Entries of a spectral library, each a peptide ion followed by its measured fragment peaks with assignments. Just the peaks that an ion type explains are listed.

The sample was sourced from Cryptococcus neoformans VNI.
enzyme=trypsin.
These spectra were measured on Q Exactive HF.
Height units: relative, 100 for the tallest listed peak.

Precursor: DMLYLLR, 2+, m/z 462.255
86.097|43% [imm L/I]
88.040|5% [a(1)]
104.053|6% [imm M]
136.076|4% [imm Y]
175.119|14% [y(1)]
217.137|3% [internal ML-CO]
219.080|100% [a(2)]
229.064|5% [b(2)-H2O]
245.131|2% [internal ML]
247.075|68% [b(2)]
249.160|9% [internal LY-CO]
271.176|3% [y(2)-NH3]
277.154|6% [internal LY]
288.203|10% [y(2)]
339.220|1% [y(5)^2]
360.158|10% [b(3)]
384.260|1% [y(3)-NH3]
390.237|2% [internal LYL]
401.287|31% [y(3)]
547.324|2% [y(4)-NH3]
564.350|78% [y(4)]
677.434|56% [y(5)]
Est. probability: 99%

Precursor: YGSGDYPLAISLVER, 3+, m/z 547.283
60.045|2% [imm S]
70.066|31% [imm P]
72.081|10% [imm V]
84.045|1% [imm E-H2O]
86.097|100% [imm L/I]
88.040|2% [imm D]
102.055|3% [imm E]
136.076|12% [imm Y]
157.134|4% [internal LA-CO]
173.128|8% [internal IS-CO]
175.119|6% [y(1)]
183.113|1% [internal IS-H2O]
183.149|2% [internal PL-CO]
185.128|3% [internal LA]
201.123|8% [internal IS]
211.144|2% [internal PL]
221.092|2% [b(2)]
229.118|2% [internal VE]
260.087|1% [internal SGD]
282.181|1% [internal PLA]
287.134|2% [y(2)-NH3]
304.161|3% [y(2)]
317.107|1% [internal GSGD]
403.229|11% [y(3)]
462.161|3% [b(5)-H2O]
516.314|8% [y(4)]
603.345|23% [y(5)]
615.237|1% [a(6)]
625.223|2% [b(6)-H2O]
643.237|7% [b(6)]
716.425|8% [y(6)]
740.290|1% [b(7)]
787.465|3% [y(7)]
Est. probability: 99%

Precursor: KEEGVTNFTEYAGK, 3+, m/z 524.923
72.081|32% [imm V]
74.061|40% [y(1)^2]
84.045|4% [imm E-H2O]
84.081|18% [imm K-NH3]
87.056|21% [imm N]
102.055|8% [imm E]
120.081|100% [imm F]
129.102|26% [y(1)-H2O]
136.076|11% [imm Y]
147.113|8% [y(1)]
186.124|13% [y(2)-H2O]
198.087|6% [internal TN-H2O]
204.134|19% [y(2)]
216.098|11% [internal TN]
231.097|5% [internal TE]
240.134|7% [b(2)-H2O]
249.123|3% [internal FT]
258.145|7% [b(2)]
275.171|14% [y(3)]
313.661|5% [b(6)-H2O^2]
322.666|5% [b(6)^2]
334.666|6% [y(6)^2]
369.175|3% [b(3)-H2O]
387.187|5% [b(3)]
399.195|4% [y(7)-H2O^2]
408.199|6% [y(7)^2]
438.234|26% [y(4)]
444.208|9% [b(4)]
518.919|5% [precursor-H2O^3]
519.252|7% [precursor-NH3^3]
543.277|31% [b(5)]
549.267|7% [y(5)-H2O]
567.277|38% [y(5)]
626.314|6% [b(6)-H2O]
644.324|7% [b(6)]
668.325|35% [y(6)]
741.342|3% [b(7)-NH3]
758.368|12% [b(7)]
815.391|6% [y(7)]
Est. probability: 99%